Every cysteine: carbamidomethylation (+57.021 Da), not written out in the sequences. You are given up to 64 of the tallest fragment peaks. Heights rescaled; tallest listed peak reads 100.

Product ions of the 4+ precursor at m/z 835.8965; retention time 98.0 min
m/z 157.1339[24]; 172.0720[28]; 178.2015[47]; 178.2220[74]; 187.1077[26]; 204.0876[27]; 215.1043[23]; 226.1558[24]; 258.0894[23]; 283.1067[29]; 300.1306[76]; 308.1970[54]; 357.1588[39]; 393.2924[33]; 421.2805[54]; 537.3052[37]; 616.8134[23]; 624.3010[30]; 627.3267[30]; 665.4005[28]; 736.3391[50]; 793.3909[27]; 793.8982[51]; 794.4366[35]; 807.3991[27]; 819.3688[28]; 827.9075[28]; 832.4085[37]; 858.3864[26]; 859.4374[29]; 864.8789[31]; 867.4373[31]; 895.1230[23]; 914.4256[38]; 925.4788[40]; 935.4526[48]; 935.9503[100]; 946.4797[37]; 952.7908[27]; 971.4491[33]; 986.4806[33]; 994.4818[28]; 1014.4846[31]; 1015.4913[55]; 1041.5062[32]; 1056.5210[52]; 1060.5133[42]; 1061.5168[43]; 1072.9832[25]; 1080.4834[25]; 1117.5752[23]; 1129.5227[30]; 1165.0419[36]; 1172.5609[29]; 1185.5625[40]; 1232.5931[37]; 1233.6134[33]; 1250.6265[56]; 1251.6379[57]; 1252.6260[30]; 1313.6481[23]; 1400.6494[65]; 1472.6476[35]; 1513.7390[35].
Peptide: NGQWSERPKCLDPCVISQEMMEKYNIK
Chance of being right: 0.99
Molecular formula: C142H226N40O45S4
Mass error: +1.8 ppm
Matched intensity: 36%
Backbone bonds with an ion: 15 of 26
Neutral mass: 3339.557 Da
Residues the ladder does not order: N1-G2, W4-R7, P8-K9, C10-D12, P13-C14, Y24-K27
Marked peaks: 172.07 b2 | 283.11 b3-NH3 | 300.13 b3 | 357.16 internal PCV | 537.31 y4 | 665.40 y5 | 736.34 b12^2 | 794.44 y6 | 858.39 b7 | 864.88 b14^2 | 914.43 b15^2 | 925.48 y7 | 935.45 y15^2 | 935.95 y15^2 M+1 | 1014.48 b17^2 | 1056.52 y8 | 1129.52 y18^2 | 1185.56 y9 | 1400.65 y11 | 1513.74 y12

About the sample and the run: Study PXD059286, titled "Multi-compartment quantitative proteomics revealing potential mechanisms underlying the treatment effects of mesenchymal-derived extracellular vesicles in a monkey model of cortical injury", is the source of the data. Organism(s): Macaca mulatta. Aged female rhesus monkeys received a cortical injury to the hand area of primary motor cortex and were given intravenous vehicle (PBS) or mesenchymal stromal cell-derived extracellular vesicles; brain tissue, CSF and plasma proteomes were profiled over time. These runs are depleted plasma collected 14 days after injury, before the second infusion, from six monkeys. Sample details: material: depleted plasma; health: cortical injury of primary motor cortex; time: 14 days after injury (before second infusion). Digestion: trypsin. Instrument = Orbitrap Fusion Lumos; fragmentation = HCD.